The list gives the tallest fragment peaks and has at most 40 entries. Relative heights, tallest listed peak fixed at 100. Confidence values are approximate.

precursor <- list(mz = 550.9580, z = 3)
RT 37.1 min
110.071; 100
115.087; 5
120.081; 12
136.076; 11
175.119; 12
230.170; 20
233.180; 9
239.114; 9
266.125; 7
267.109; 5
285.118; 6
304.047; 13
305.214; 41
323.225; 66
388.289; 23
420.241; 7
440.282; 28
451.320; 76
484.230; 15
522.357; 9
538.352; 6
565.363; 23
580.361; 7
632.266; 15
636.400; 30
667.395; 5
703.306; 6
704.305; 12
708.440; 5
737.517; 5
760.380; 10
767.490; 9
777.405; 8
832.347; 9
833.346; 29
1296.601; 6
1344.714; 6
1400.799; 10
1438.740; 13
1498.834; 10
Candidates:
- HQAFM[Oxidation]AELAANK[TMTpro] - 0.70
Interpreted peaks: {"110.071": "Imm-H", "120.081": "Imm-F", "266.125": "b2", "305.214": "intact tag", "451.320": "y1", "484.230": "b4", "565.363": "y2", "636.400": "y3"}

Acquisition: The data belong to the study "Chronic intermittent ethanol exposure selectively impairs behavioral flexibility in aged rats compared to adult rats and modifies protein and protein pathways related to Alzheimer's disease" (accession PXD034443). The sample was obtained from Rattus norvegicus. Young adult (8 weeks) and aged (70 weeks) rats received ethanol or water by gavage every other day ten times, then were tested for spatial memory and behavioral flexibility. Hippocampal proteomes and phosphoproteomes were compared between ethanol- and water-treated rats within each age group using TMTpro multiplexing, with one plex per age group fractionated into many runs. Sample conditions: material: hippocampus; time: young adult (8 weeks old at start); tmt mix: ethanol gavage and water gavage rats; fraction: 17. Protein digestion was performed with trypsin. Recorded on Q Exactive HF.